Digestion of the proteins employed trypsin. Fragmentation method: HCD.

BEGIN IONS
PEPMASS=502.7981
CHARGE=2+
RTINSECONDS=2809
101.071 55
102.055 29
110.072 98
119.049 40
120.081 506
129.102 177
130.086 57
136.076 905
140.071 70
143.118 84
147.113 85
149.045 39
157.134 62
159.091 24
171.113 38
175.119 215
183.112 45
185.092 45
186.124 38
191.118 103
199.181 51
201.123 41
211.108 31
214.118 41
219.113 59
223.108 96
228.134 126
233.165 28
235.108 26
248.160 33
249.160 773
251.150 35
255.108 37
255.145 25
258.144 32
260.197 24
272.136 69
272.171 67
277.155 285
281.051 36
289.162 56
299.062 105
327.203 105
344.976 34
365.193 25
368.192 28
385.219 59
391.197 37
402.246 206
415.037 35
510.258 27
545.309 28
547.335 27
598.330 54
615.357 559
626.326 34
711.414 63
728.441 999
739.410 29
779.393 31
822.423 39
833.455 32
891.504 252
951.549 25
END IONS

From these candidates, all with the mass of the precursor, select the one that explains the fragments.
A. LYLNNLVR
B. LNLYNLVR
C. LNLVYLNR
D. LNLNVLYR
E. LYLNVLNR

Answer E: LYLNVLNR. b and y ion matches: 5 for A, 3 for B, 5 for C, 3 for D and 7 for E.

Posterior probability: 99%
Peak assignments:
728.441 y6
136.076 imm. Y
249.160 a2
615.357 y5
277.155 b2
891.504 y7
175.119 y1
402.246 y3
228.134 internal LN
327.203 internal LNV
272.136 y2-NH3
711.414 y6-NH3
385.219 y3-NH3
289.162 y2
598.330 y5-NH3
214.118 internal NV
186.124 internal NV-CO
391.197 internal YLN